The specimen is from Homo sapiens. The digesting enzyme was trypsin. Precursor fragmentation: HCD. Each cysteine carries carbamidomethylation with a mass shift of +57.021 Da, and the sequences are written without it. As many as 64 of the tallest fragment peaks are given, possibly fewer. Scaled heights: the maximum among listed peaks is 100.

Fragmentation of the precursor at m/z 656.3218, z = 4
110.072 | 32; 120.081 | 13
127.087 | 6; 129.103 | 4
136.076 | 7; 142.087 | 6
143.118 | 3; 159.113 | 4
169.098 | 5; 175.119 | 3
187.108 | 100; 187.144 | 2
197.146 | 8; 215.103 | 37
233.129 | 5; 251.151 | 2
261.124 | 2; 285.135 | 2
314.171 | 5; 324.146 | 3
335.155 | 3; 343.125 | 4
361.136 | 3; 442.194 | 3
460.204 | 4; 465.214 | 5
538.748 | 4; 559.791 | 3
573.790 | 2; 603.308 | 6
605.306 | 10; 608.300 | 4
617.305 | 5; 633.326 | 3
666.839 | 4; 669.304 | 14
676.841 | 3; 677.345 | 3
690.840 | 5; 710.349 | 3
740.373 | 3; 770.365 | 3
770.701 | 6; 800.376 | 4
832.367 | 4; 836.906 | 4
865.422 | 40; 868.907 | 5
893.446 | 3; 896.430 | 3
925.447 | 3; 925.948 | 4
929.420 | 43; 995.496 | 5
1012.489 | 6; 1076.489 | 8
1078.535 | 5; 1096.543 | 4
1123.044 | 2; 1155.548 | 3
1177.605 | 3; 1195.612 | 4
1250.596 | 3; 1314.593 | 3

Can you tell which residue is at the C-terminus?
Arginine, symbol R.

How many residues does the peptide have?
A total of 22 residues.

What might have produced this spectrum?
DVVSGSEVLHWVTHFPYPM(+15.99)YSR [high]

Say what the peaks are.
110.072	immonium H
120.081	immonium F
136.076	immonium Y
175.119	y1
187.108	a2
215.103	b2
233.129	internal PY-CO
251.151	internal LH
261.124	internal PY
285.135	internal HF
314.171	b3
324.146	internal HW
335.155	y5²⁺
361.136	internal SGSE
465.214	y7²⁺
538.748	y8²⁺
605.306	b11²⁺
617.305	y14³⁺
669.304	y5
770.365	y19³⁺
770.701	y19³⁺+i
800.376	y12²⁺
832.367	y6
836.906	y13-CH4SO²⁺
865.422	y7-CH4SO
868.907	y13²⁺
893.446	y14-CH4SO²⁺
925.447	y14²⁺
925.948	y14²⁺+i
929.420	y7
1012.489	y8-CH4SO
1076.489	y8
1250.596	y10-CH4SO
1314.593	y10

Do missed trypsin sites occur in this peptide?
Count: 0.